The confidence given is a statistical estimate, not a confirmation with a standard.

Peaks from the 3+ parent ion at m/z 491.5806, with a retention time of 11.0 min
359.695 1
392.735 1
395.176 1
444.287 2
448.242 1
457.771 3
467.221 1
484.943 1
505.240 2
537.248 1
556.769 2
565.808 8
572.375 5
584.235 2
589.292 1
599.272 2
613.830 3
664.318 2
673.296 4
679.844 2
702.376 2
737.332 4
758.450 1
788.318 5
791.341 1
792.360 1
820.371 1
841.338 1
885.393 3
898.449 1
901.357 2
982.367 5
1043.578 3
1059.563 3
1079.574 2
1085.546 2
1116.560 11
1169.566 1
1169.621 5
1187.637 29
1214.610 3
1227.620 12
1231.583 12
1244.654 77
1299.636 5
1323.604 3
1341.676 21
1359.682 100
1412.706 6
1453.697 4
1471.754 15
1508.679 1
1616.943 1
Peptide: [+42.0106]-ADGGSERADGRIVK
Confidence: firm
PTMs: acetylation on the N-terminus | Explained intensity: 69% | Precursor neutral mass: 1471.720 Da | Residues the ladder does not order: A8-D9, G10-K14
Fragment ions:
359.695 1 ?
392.735 1 ?
395.176 1 ?
444.287 2 ?
448.242 1 ?
457.771 3 y(8)++
467.221 1 ?
484.943 1 ?
505.240 2 ?
537.248 1 ?
556.769 2 ?
565.808 8 y(10)++
572.375 5 y(5)
584.235 2 ?
589.292 1 ?
599.272 2 ?
613.830 3 y(12)-H2O++
664.318 2 ?
673.296 4 ?
679.844 2 ?
702.376 2 ?
737.332 4 ?
758.450 1 y(7)
788.318 5 ?
791.341 1 ?
792.360 1 ?
820.371 1 ?
841.338 1 ?
885.393 3 ?
898.449 1 ?
901.357 2 b(9)
982.367 5 ?
1043.578 3 y(9)
1059.563 3 ?
1079.574 2 ?
1085.546 2 ?
1116.560 11 ?
1169.566 1 ?
1169.621 5 y(11)-H2O
1187.637 29 y(11)
1214.610 3 ?
1227.620 12 y(12)-NH3
1231.583 12 ?
1244.654 77 y(12)
1299.636 5 ?
1323.604 3 ?
1341.676 21 y(13)-H2O
1359.682 100 y(13)
1412.706 6 ?
1453.697 4 ?
1471.754 15 ?
1508.679 1 ?
1616.943 1 ?

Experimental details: Origin (species): Rattus norvegicus. The sample: material: striatal slice releasate; extract: C18 microbead capture. These are peptides measured without any protease digest. The mass spectrometer used for acquisition was timsTOF Pro 2.